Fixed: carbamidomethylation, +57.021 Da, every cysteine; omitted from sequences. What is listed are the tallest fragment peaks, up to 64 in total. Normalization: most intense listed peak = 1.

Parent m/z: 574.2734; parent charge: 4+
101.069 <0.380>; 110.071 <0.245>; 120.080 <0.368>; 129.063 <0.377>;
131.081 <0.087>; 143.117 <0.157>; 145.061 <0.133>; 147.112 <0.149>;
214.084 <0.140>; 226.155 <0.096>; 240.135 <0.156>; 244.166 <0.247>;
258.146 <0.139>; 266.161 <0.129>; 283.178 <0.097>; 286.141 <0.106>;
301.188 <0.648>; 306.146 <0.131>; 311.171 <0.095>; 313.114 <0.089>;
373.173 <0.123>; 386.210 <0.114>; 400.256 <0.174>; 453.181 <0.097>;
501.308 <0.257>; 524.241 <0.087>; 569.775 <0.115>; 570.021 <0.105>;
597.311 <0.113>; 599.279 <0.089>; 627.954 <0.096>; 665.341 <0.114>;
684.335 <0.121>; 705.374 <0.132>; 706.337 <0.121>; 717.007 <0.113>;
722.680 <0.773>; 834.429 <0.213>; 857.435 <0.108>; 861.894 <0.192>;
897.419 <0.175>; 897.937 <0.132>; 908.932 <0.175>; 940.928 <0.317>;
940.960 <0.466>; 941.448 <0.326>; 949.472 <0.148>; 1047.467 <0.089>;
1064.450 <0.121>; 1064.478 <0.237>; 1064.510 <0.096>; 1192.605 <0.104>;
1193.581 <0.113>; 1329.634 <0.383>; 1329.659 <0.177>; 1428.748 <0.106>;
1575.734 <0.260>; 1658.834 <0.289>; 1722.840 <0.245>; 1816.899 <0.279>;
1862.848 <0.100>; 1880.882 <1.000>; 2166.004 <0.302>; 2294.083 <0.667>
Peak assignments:
a2 101.069
immonium H 110.071
immonium F 120.080
b2 129.063
y1 147.112
y2-H2O 226.155
GIS-H2O internal 240.135
y2 244.166
GIS internal 258.146
HK internal 266.161
y3-H2O 283.178
N(deam)GI internal 286.141
y3 301.188
SAF internal 306.146
N(deam)GIS internal 373.173
y4 400.256
SAFM(ox) internal 453.181
y5 501.308
y10-NH3^2+ 524.241
p-H2O^4+ 569.775
p-NH3^4+ 570.021
y12^2+ 665.341
b20^3+ 684.335
y7 705.374
y13-NH3^2+ 706.337
y20^3+ 722.680
y8 834.429
y15^2+ 861.894
b17^2+ 897.419
y17^2+ 940.960
y17^2+ isotope 941.448
y9 949.472
y10-NH3 1047.467
y10 1064.478
y11 1192.605
y12 1329.634
y13 1428.748
y14 1575.734
y15-CH4SO 1658.834
y15 1722.840
y17-CH4SO 1816.899
y17-H2O 1862.848
y17 1880.882
y20 2166.004
p 2294.083
Shortlist:
  GAN(deam)GISAFM(ox)VHKDDEGFTVGPK (95%)
Modified residues: deamidation on N3 and oxidation on M9
Chemical formula: C100H152N26O34S
Error: -1.7 ppm
Bond coverage: 16 of 21
Order not shown by the fragments: G1-A2, N3-I5, S6-A7, G16-F17

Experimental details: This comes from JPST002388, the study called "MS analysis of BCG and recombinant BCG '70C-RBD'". Experimental condition: organism: Mycobacterium bovis BCG; medium: Sauton medium; extract: SDS-PAGE gel band, in-gel trypsin digest. The sample was digested using trypsin. The mass spectrometer was TripleTOF 5600.